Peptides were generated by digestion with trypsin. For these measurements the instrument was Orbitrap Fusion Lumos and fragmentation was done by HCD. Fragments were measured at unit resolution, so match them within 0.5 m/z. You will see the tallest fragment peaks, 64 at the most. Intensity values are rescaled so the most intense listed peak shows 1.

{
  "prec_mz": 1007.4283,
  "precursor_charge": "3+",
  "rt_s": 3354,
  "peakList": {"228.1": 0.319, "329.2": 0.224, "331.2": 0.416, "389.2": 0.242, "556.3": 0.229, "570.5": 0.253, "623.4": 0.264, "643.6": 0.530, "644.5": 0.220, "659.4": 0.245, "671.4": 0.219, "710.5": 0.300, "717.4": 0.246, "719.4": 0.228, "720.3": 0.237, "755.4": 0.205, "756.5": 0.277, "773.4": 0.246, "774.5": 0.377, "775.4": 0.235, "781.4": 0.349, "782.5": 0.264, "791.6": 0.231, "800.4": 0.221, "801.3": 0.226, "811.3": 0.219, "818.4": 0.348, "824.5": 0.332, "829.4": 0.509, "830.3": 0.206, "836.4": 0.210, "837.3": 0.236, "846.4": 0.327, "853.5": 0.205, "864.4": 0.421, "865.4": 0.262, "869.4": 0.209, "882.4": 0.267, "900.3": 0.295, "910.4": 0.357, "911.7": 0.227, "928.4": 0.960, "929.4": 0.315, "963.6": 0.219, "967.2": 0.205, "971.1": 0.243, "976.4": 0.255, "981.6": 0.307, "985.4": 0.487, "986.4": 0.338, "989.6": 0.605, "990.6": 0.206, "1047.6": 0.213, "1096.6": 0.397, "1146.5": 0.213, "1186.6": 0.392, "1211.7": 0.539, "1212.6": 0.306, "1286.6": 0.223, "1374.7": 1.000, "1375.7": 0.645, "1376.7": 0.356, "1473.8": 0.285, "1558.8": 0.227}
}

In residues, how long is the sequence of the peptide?
Residue count: 27.

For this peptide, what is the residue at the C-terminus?
K = lysine.

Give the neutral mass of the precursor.
The m/z less the proton mass (1.00728), all multiplied by 3, is 3019.263 Da.

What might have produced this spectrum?
TEGDHC(+57.02)EVGPGM(+15.99)FNVYDDAEASSLFEK 98%

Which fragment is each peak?
570.5: b11²⁺
623.4: y5
710.5: y6
717.4: b13²⁺
774.5: b14²⁺
781.4: y7
811.3: b7-H2O
829.4: b7
830.3: b7 13C
910.4: b8-H2O or y8
928.4: b8
929.4: b8 13C
981.6: y9
985.4: b9
986.4: b9 13C
1096.6: y10
1211.7: y11
1212.6: y11 13C
1286.6: b12
1374.7: y12
1375.7: y12 13C
1473.8: y13

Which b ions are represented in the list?
b7, b8, b9, b11, b12, b13 and b14.